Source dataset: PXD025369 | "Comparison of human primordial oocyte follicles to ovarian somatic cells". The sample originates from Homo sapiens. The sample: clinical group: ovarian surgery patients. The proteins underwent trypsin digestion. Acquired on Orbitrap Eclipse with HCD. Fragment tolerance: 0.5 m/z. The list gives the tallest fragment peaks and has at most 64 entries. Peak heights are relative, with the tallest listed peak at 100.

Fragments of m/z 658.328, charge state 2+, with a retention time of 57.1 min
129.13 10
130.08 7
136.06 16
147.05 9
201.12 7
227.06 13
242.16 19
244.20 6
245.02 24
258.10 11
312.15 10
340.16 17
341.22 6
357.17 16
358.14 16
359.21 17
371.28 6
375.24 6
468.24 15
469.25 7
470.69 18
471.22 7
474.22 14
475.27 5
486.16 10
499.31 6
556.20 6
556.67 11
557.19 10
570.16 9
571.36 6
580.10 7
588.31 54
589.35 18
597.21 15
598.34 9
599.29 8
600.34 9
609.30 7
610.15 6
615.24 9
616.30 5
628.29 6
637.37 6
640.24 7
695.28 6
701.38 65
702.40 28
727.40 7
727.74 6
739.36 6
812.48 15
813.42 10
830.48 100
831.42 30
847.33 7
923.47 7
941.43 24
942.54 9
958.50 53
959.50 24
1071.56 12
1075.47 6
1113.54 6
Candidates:
1. EDLQELNDRLA | near certain
Mods: none
Calculated mass: 1314.6416 Da
Matched intensity: 64%
Bond coverage: 8 of 10
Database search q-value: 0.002
Precursor neutral mass: 1314.641 Da
Cleavage: one end was not made by the enzyme
What each peak is:
129.13 10 unassigned
130.08 7 unassigned
136.06 16 unassigned
147.05 9 unassigned
201.12 7 unassigned
227.06 13 b2-H2O
242.16 19 unassigned
244.20 6 unassigned
245.02 24 b2
258.10 11 unassigned
312.15 10 unassigned
340.16 17 b3-H2O
341.22 6 unassigned
357.17 16 unassigned
358.14 16 b3
359.21 17 y3
371.28 6 unassigned
375.24 6 unassigned
468.24 15 b4-H2O
469.25 7 unassigned
470.69 18 unassigned
471.22 7 unassigned
474.22 14 y4
475.27 5 y4 iso1
486.16 10 b4
499.31 6 unassigned
556.20 6 unassigned
556.67 11 unassigned
557.19 10 unassigned
570.16 9 unassigned
571.36 6 unassigned
580.10 7 unassigned
588.31 54 y5
589.35 18 y5 iso1
597.21 15 b5-H2O
598.34 9 unassigned
599.29 8 unassigned
600.34 9 unassigned
609.30 7 unassigned
610.15 6 unassigned
615.24 9 b5
616.30 5 unassigned
628.29 6 unassigned
637.37 6 unassigned
640.24 7 unassigned
695.28 6 unassigned
701.38 65 y6
702.40 28 y6 iso1
727.40 7 unassigned
727.74 6 unassigned
739.36 6 unassigned
812.48 15 y7-H2O
813.42 10 unassigned
830.48 100 y7
831.42 30 y7 iso1
847.33 7 unassigned
923.47 7 unassigned
941.43 24 y8-NH3
942.54 9 y8-NH3 iso1
958.50 53 y8
959.50 24 y8 iso1
1071.56 12 y9
1075.47 6 unassigned
1113.54 6 b9